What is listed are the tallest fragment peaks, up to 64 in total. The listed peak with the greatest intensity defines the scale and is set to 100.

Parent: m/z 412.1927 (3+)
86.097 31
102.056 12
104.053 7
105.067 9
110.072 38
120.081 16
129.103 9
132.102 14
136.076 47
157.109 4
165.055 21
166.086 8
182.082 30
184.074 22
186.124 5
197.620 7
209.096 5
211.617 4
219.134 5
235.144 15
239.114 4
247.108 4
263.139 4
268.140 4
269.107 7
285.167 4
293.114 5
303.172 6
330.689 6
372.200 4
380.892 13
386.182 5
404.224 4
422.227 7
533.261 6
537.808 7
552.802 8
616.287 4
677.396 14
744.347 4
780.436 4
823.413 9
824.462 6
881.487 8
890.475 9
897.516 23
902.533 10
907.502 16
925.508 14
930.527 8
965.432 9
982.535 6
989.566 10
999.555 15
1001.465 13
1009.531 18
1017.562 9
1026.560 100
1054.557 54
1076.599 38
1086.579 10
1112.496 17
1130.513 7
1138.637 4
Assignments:
166.086 y1+
372.200 b3+
386.182 y3-H2O+
1001.465 y8-H2O+
1130.513 y9-NH3+
102.056 immonium E
104.053 immonium M
110.072 immonium H
120.081 immonium F
First choice: SQRQEAMHTF (prob. 60%) / something unlisted (prob. 40%)
Precursor neutral mass: 1233.556 Da
Looks chimeric with: RQHVRFTEY [z=3] - y1+ 182.082, b2+ 285.167, b3+ 422.227, b5+ 677.396, b6+ 824.462, b7+ 925.508, b8+ 1054.557

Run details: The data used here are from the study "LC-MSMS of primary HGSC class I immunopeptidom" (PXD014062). Taxonomy: Homo sapiens. The sample: material: ovarian tumor tissue; clinical group: high-grade serous ovarian carcinoma; extract: MHC class I immunoprecipitated peptides (W6/32). Enzyme field: none; sample not digested. Spectra from Q Exactive HF.